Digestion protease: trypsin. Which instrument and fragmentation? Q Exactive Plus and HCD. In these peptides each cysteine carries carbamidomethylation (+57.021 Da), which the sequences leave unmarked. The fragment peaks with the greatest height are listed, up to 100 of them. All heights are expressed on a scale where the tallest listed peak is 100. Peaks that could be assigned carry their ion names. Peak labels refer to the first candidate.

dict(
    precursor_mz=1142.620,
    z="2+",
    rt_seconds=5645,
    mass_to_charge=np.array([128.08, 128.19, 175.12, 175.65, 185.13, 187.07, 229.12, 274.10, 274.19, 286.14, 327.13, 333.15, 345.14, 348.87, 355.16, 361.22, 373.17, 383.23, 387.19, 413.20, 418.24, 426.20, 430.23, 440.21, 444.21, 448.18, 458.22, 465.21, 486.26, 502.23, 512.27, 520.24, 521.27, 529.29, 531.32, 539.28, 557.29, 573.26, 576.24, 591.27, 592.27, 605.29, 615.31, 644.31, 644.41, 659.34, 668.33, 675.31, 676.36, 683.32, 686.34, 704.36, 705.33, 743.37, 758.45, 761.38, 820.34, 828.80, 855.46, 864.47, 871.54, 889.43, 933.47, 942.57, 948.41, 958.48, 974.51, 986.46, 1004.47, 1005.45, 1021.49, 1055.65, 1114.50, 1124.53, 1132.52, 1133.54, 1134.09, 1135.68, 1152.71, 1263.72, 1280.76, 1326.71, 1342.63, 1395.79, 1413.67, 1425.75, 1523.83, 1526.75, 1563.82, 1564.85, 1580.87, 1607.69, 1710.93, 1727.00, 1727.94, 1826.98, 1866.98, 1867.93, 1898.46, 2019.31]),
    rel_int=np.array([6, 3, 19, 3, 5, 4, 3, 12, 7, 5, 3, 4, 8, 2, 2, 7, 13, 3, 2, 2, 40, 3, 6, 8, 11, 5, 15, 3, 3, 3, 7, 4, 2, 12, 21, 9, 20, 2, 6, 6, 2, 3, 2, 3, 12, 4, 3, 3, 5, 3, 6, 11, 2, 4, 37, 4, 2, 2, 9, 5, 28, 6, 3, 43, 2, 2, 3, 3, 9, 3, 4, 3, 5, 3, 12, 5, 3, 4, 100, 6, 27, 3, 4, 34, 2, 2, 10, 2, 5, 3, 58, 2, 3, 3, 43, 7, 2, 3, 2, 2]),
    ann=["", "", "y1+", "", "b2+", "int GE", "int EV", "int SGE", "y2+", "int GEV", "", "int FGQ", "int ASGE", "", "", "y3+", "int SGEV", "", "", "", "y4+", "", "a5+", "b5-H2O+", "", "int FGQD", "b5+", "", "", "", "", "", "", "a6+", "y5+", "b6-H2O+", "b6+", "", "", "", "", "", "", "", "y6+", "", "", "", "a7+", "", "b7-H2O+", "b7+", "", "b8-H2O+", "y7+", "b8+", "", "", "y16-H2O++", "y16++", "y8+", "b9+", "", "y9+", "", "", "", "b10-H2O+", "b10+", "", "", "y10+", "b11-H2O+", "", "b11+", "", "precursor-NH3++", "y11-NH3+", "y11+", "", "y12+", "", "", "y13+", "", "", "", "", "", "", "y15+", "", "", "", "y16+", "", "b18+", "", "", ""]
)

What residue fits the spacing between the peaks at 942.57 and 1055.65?
Spacing 113.08 -> leucine or isoleucine (L/I), residue mass 113.08.

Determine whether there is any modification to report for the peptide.
No, nothing to report.

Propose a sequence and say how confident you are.
LASGEVFGQDQPIALNLLGSVR, 99%

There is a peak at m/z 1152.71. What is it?
m/z 1152.71 is labelled y11+, which refers to the last 11 residues (PIALNLLGSVR), charge 1+.

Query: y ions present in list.
y1, y2, y3, y4, y5, y6, y7, y8, y9, y10, y11, y12, y13, y15 and y16.